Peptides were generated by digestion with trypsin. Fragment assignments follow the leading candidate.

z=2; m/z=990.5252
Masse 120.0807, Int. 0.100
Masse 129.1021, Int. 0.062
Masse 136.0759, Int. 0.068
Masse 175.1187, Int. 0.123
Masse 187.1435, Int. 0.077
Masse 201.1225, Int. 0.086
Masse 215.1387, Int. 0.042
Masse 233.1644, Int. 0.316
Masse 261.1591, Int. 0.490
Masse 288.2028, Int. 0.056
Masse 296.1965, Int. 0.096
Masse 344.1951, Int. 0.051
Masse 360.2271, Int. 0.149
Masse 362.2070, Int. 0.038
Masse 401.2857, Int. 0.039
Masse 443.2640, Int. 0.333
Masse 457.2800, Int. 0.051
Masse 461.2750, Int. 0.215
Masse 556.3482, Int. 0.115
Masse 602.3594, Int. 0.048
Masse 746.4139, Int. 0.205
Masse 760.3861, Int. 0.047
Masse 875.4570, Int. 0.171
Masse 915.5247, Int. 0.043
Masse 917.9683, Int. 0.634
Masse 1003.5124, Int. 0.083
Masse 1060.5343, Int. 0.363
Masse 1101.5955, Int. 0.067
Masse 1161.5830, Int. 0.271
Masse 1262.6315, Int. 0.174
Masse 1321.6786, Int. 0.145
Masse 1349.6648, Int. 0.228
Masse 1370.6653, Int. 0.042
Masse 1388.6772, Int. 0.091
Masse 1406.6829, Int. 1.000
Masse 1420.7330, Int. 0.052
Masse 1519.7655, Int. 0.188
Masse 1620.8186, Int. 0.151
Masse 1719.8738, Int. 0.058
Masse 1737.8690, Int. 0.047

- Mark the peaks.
  120.0807 imm(F), 175.1187 y1, 187.1435 int TI-CO, 201.1225 int VT, 215.1387 int TI, 233.1644 a2, 261.1591 b2, 288.2028 y2, 360.2271 b3, 401.2857 y3, 443.2640 b4-H2O, 461.2750 b4, 556.3482 b5-H2O, 602.3594 y5, 746.4139 y7, 760.3861 y15²⁺, 1003.5124 y9, 1060.5343 y10, 1161.5830 y11, 1262.6315 y12, 1349.6648 y13, 1388.6772 y14-H2O, 1406.6829 y14, 1519.7655 y15, 1620.8186 y16, 1719.8738 y17

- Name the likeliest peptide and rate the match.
  1. FIVTIGSTTGEQGSSNLIR [confident]